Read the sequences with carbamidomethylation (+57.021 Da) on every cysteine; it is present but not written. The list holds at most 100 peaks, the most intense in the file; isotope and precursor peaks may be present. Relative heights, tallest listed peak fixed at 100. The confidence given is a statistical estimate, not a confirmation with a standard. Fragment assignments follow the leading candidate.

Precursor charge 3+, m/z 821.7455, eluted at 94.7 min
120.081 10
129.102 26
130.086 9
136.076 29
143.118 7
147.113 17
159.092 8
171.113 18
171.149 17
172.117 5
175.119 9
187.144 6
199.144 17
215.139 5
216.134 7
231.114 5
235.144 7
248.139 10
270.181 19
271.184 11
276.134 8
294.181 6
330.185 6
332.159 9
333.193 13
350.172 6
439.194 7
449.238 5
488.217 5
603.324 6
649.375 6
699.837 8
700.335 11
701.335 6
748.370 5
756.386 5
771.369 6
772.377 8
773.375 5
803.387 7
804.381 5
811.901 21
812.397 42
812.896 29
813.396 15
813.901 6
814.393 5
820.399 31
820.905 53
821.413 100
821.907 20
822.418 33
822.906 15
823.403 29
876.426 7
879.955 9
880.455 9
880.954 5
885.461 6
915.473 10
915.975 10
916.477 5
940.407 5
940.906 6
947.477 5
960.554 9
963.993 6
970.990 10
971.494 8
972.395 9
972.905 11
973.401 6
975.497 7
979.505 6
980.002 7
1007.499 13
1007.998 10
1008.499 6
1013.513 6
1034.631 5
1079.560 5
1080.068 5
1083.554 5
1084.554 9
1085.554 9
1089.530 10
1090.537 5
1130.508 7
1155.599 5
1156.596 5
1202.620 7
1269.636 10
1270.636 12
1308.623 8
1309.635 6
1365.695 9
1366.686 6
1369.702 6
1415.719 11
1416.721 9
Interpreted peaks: 147.113 is y1 +K, 294.181 is y2 +F, 960.554 is y8, 1415.719 is y12, 879.955 is y16^2, 915.473 is y17^2 +A, 979.505 is y18^2 +Q, 1079.560 is y20^2 +SL, 129.102 is y1-H2O, 130.086 is y1-NH3, 970.990 is y18-NH3^2, 488.217 is b5-H2O, 120.081 is immonium F, 880.455 is y16^2 M+1, 880.954 is y16^2 M+2, 915.975 is y17^2 M+1, 916.477 is y17^2 M+2, 971.494 is y18-NH3^2 M+1, 980.002 is y18^2 M+1, 1080.068 is y20^2 M+1, 1416.721 is y12 M+1
Best candidate: GTM[Oxidation]SLQAGASKPDENPTINLQFK
Est. probability: 0.90
Modifications: oxidation on M3 | Elemental formula: C105H171N29O37S | Matched intensity: 17% | Bonds covered: 8 of 22 | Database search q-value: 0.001 | From protein: AP-3 complex subunit mu-2 (AP3M2, P53677) | Measured neutral mass: 2462.215 Da | Order taken from the database: G1-M3, S4-L5, G8-K11, P12-N15, P16-Q21

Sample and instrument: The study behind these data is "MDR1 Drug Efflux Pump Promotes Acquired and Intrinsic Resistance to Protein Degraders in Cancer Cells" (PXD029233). The sample comes from Homo sapiens. Experimental condition: strain: SUM159; material: cancer cells; resistance: MZ1-resistant; extract: total proteome. The protease used was trypsin. The experiment used HCD for fragmentation.